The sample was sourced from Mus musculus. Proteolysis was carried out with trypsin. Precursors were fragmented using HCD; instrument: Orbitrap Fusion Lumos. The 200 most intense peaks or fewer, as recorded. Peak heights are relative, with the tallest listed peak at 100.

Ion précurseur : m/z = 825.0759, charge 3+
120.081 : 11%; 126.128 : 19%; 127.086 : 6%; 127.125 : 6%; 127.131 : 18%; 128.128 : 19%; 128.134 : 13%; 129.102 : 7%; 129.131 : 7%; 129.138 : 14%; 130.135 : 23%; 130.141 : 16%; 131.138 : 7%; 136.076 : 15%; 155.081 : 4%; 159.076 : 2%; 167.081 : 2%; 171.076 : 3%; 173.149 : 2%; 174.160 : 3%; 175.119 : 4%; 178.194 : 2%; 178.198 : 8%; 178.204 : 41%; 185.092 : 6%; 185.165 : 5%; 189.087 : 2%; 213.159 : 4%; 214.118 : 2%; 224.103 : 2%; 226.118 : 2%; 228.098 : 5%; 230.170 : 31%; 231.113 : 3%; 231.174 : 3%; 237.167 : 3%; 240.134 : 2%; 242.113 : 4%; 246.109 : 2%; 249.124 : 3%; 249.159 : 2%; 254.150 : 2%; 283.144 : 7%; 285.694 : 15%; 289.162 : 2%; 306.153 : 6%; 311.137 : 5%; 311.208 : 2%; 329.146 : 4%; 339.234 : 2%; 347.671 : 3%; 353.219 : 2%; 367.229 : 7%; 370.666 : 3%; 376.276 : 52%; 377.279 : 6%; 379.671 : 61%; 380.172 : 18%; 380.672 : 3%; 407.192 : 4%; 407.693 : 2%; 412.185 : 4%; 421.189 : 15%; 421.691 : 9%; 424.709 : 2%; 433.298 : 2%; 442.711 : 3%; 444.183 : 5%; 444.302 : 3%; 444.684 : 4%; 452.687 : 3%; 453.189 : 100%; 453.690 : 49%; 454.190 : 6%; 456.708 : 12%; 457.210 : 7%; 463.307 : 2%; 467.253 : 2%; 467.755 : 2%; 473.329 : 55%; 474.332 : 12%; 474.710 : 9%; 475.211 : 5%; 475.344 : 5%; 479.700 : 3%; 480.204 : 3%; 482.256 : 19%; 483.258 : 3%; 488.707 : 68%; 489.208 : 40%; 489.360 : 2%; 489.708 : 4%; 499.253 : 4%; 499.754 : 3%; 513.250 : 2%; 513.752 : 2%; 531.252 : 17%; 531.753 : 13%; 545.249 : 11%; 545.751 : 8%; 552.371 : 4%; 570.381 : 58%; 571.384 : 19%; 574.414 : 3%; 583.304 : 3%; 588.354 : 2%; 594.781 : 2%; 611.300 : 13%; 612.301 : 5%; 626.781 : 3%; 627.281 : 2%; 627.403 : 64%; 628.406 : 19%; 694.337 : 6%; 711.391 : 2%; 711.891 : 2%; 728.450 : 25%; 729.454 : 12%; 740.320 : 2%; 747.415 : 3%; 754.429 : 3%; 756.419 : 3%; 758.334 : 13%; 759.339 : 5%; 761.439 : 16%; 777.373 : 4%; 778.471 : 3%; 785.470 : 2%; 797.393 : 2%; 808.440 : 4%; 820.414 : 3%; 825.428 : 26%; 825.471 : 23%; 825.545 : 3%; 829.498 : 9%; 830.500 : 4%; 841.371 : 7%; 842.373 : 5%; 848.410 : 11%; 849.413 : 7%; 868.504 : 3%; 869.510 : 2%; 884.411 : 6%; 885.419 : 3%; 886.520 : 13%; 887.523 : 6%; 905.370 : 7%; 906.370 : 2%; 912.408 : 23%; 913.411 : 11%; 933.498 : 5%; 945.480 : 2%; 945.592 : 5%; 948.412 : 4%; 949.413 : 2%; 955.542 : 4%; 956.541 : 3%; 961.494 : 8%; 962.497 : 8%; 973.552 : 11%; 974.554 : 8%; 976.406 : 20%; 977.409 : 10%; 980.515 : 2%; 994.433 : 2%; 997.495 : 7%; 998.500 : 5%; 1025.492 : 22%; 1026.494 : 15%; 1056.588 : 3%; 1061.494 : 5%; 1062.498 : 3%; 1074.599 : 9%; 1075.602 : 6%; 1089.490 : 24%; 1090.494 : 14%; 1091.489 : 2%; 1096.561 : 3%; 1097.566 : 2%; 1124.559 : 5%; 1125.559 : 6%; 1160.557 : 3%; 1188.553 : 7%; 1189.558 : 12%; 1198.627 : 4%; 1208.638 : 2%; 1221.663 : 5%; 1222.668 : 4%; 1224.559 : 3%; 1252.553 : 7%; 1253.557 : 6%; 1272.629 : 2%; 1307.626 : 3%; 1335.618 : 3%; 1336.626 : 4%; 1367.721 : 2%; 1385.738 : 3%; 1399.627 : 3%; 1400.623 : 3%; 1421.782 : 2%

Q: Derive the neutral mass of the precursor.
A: The calculation (m/z − 1.00728) × 3 returns 2472.206 Da.

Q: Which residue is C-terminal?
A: K = lysine.

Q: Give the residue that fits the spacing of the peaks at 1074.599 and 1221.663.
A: A gap of 147.064 fits phenylalanine (F), residue mass 147.068.

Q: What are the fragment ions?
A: F immonium = 120.08, reporter ion = 126.13, int GP-28 = 127.09, reporter ion = 127.13, reporter ion = 127.13, reporter ion = 128.13, reporter ion = 128.13, reporter ion = 129.13, reporter ion = 129.14, reporter ion = 130.14, reporter ion = 130.14, reporter ion = 131.14, Y immonium = 136.08, int GP = 155.08, int GT = 159.08, int TS-18 = 171.08, int TS = 189.09, int TSG-18 = 228.10, tag ion = 230.17, int FT-18 = 231.11, tag ion+i = 231.17, y2^2 = 237.17, int TSG = 246.11, int FT = 249.12, int YF-28 = 283.14, y3^2 = 285.69, b3^2 = 306.15, int YF = 311.14, a1 = 339.23, b1 = 367.23, b4-18^2 = 370.67, y1 = 376.28, y1+i = 377.28, b4^2 = 379.67, b4^2+i = 380.17, b4^2+2i = 380.67, int YFT = 412.19, b5-18^2 = 444.18, b5-18^2+i = 444.68, b5^2 = 453.19, b5^2+i = 453.69, b5^2+2i = 454.19, y2 = 473.33, y2+i = 474.33, b6-18^2 = 479.70, b2 = 482.26, b2+i = 483.26, b6^2 = 488.71, b6^2+i = 489.21, b6^2+2i = 489.71, b7^2 = 545.25, b7^2+i = 545.75, y3-18 = 552.37, y3 = 570.38, y3+i = 571.38, a3 = 583.30, b3 = 611.30, b3+i = 612.30, b8^2 = 626.78, b8^2+i = 627.28, y4 = 627.40, y4+i = 628.41, b4-64 = 694.34, y5 = 728.45, y5+i = 729.45, b4-18 = 740.32, b4 = 758.33, b4+i = 759.34, y6 = 829.50, y6+i = 830.50, b5-64 = 841.37, b5-64+i = 842.37, y7-18 = 868.50, y7-18+i = 869.51, y7 = 886.52, y7+i = 887.52, b5 = 905.37, b5+i = 906.37, b6-64 = 912.41, b6-64+i = 913.41, a6 = 948.41, a6+i = 949.41, y8-18 = 955.54, y8-18+i = 956.54, y8 = 973.55, y8+i = 974.55, b6 = 976.41, b6+i = 977.41, b7-64 = 1025.49, b7-64+i = 1026.49, y9-18 = 1056.59, a7 = 1061.49, a7+i = 1062.50, y9 = 1074.60, y9+i = 1075.60, b7 = 1089.49, b7+i = 1090.49, b7+2i = 1091.49, b8-64 = 1188.55, y10 = 1221.66, y10+i = 1222.67, a8 = 1224.56, b8 = 1252.55, b8+i = 1253.56, b9-64 = 1335.62, b9-64+i = 1336.63, b9 = 1399.63, b9+i = 1400.62

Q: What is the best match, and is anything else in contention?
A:
* [TMT6plex]-HDEM[Oxidation]M[Oxidation]AIYFTSGTTGPPK[TMT6plex] (very strong)